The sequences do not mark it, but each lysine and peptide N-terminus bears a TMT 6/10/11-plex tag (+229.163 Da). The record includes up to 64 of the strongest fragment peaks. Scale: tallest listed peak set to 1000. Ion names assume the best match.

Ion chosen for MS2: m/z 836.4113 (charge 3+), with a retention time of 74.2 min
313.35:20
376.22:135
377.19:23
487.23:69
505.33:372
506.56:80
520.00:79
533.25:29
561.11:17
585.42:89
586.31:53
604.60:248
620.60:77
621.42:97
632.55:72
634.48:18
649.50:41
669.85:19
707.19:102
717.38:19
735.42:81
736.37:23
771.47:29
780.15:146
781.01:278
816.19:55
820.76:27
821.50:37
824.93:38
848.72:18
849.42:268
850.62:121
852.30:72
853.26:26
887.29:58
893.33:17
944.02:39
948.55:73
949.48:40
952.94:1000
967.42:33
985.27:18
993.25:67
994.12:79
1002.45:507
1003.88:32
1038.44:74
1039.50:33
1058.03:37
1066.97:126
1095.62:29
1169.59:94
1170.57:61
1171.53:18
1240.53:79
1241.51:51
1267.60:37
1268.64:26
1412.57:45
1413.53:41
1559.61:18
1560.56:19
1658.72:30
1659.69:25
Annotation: 376.22 [y1 +K] | 505.33 [y2 +E] | 735.42 [y4 +MV] | 849.42 [y5 +N] | 948.55 [y6 +V] | 1095.62 [y7 +F] | 1267.60 [y9 +GD] | 533.25 [b3 +SSE] | 852.30 [b6 +VGY] | 967.42 [b7 +D] | 1038.44 [b8 +A] | 1169.59 [b9 +M] | 585.42 [b9^2] | 1240.53 [b10 +A] | 649.50 [b11^2 +G] | 1412.57 [b12 +D] | 707.19 [b12^2] | 1559.61 [b13 +F] | 780.15 [b13^2] | 1658.72 [b14 +V] | 1002.45 [b17^2 +NMV] | 1066.97 [b18^2 +E] | 487.23 [y2-18] | 377.19 [y1 iso1] | 736.37 [y4 iso1] | 853.26 [b6 iso1] | 1039.50 [b8 iso1] | 1170.57 [b9 iso1] | 1241.51 [b10 iso1] | 1268.64 [y9 iso1] | 1413.53 [b12 iso1] | 1560.56 [b13 iso1] | 1659.69 [b14 iso1]
Candidate: SSEVGYDAMAGDFVNMVEK
Match probability: 0.99
PTMs: only the fixed ones
Molecular formula: C103[13C]8H173N23[15N]2O36S2
Calculated mass: 2506.2126 Da
Explained intensity: 51%
Bond coverage: 13 of 18
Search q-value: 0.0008
Species: Homo sapiens
Neutral mass: 2506.212 Da

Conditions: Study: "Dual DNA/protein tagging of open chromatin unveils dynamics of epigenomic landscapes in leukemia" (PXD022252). Species: Homo sapiens. Proteolysis was carried out with trypsin. MS instrument: LTQ Orbitrap | fragmentation: CID. The fragment scans are low resolution (about ±0.5 m/z).